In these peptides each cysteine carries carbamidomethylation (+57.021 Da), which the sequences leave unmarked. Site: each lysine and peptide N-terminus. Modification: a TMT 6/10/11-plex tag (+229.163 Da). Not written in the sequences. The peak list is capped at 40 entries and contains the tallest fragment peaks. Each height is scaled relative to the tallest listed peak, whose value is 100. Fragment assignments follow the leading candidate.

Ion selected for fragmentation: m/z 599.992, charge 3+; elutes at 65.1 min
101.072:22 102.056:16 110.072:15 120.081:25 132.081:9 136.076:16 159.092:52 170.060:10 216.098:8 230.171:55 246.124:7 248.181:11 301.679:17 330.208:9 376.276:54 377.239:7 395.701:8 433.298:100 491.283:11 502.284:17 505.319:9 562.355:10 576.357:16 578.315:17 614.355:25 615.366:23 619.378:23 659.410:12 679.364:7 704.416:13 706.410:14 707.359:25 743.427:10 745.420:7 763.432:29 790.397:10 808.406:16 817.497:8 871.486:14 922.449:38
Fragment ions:
376.276: y1 +K
433.298: y2 +G
619.378: y3 +W
706.410: y4 +S
763.432: y5 +G
377.239: b1 +F
491.283: b3 +GG
578.315: b4 +S
707.359: b5 +E
808.406: b6 +T
922.449: b7 +N
301.679: y3-NH3^2
745.420: y5-H2O
790.397: b6-H2O
679.364: a5
216.098: int(TN)
102.056: imm E
120.081: imm F
159.092: imm W
230.171: tag ion
Rank 1: FGGSETNLGSWGK (confidence 99%)
Molecular formula: C75[13C]8H126N18[15N]2O24; Source protein: Glucosidase 2 subunit beta (PRKCSH, I3IZ89); Observed mass: 1796.954 Da; Order not fixed by the main ion series: none

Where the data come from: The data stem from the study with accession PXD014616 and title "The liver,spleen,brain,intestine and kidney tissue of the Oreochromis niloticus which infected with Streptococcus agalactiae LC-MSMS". The sample is from Oreochromis niloticus niloticus. The sample: fraction: 5. Enzyme: trypsin. Measured on Q Exactive (HCD).